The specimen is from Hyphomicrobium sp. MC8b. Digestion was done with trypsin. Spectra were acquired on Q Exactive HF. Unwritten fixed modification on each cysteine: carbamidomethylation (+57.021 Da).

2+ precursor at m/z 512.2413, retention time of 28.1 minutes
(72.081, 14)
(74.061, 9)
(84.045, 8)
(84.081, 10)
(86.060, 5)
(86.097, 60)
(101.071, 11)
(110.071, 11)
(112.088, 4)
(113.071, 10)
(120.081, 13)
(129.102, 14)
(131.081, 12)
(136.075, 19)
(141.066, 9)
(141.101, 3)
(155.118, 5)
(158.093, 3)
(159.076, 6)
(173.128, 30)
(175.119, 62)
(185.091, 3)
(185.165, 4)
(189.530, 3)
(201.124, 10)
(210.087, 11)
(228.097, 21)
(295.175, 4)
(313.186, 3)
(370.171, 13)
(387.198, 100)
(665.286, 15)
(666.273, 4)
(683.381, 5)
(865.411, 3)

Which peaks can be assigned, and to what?
387.198: y3, 175.119: y1, 86.097: imm(L/I), 173.128: internal SI-CO, 228.097: b3-H2O, 136.075: imm(Y), 665.286: y5, 370.171: y3-NH3, 131.081: a2, 201.124: internal SI, 141.066: b2-H2O, 74.061: imm(T), 159.076: b2, 112.088: imm(R-NH3), 865.411: y7, 158.093: y1-NH3

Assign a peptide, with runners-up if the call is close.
{"GTSIYDPDR": "90%"}

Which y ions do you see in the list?
y1, y3, y5 and y7.

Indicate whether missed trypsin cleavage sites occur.
Zero missed sites.

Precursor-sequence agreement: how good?
The calculated value is m/z 512.2407, and the resulting error is +1.1 ppm.